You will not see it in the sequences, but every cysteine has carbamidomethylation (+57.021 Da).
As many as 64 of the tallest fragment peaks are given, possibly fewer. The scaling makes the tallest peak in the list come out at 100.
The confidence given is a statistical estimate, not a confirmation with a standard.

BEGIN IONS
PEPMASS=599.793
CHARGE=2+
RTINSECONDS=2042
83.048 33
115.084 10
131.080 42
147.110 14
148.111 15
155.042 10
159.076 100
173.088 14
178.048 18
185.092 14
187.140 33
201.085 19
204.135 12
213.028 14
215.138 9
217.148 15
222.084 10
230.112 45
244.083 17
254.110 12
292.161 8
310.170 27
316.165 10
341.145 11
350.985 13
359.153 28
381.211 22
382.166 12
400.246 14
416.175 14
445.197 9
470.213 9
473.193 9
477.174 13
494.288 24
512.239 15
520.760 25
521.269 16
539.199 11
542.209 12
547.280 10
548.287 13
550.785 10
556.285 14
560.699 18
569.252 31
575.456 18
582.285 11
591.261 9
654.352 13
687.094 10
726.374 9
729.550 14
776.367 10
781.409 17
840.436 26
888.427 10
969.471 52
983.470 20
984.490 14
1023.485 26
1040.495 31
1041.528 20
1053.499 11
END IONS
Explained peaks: 147.110 y1 +K, 310.170 y2 +Y, 381.211 y3 +A, 494.288 y4 +L, 726.374 y6 +TM, 840.436 y7 +N, 969.471 y8 +E, 1040.495 y9 +A, 520.760 y9++, 556.285 y10++ +A, 159.076 b2 +SA, 230.112 b3 +A, 359.153 b4 +E, 473.193 b5 +N, 292.161 y2-H2O, 1023.485 y9-NH3, 512.239 y9-NH3++, 547.280 y10-H2O++, 341.145 b4-H2O, 131.080 a2, 445.197 a5, 201.085 AE internal, 316.165 MLA internal, 416.175 AENT internal
Interpretation: SAAENTMLAYK (99%)
Matched intensity: 50%
Observed mass: 1197.571 Da
Order not shown by the fragments: T6-M7

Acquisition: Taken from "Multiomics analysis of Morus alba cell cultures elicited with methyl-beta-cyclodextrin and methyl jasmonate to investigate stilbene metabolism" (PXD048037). The sample under study is from Morus alba. Sample details: material: suspension culture cells; extract: total protein, phenol extraction, tryptic digest. Cleavage enzyme: trypsin. Fragment spectra were generated by CID and measured on 6550 iFunnel Q-TOF LC/MS.